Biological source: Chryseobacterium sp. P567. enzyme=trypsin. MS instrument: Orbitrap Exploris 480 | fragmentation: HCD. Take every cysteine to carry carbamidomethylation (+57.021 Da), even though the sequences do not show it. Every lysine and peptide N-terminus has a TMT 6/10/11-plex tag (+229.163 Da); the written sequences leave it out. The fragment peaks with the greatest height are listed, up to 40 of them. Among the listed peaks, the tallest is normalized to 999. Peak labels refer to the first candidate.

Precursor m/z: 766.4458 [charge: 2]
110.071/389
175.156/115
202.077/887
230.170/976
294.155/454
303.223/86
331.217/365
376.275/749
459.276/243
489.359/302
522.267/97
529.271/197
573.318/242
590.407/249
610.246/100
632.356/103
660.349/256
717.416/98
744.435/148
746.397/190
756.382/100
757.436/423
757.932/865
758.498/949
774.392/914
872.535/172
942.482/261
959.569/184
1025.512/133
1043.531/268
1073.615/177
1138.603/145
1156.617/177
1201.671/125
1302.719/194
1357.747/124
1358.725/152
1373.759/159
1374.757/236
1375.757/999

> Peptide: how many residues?
Residues: 10.

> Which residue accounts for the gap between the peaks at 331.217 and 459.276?
The residue matching the gap of 128.059 is glutamine (Q), residue mass 128.059.

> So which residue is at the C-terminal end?
It is lysine (K).

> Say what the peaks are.
m/z 376.275: y1 +K
m/z 489.359: y2 +I
m/z 590.407: y3 +T
m/z 758.498: y5 +PA
m/z 872.535: y6 +N
m/z 959.569: y7 +S
m/z 1073.615: y8 +N
m/z 1201.671: y9 +Q
m/z 331.217: b1 +T
m/z 459.276: b2 +Q
m/z 573.318: b3 +N
m/z 660.349: b4 +S
m/z 774.392: b5 +N
m/z 942.482: b7 +PA
m/z 1043.531: b8 +T
m/z 1156.617: b9 +I
m/z 756.382: b5-H2O
m/z 1025.512: b8-H2O
m/z 1138.603: b9-H2O
m/z 303.223: a1
m/z 632.356: a4
m/z 746.397: a5
m/z 757.436: precursor-H2O(2+)
m/z 757.932: precursor-NH3(2+)
m/z 230.170: intact tag

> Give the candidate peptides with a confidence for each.
TQNSNPATIK
Estimated confidence: firm, 99%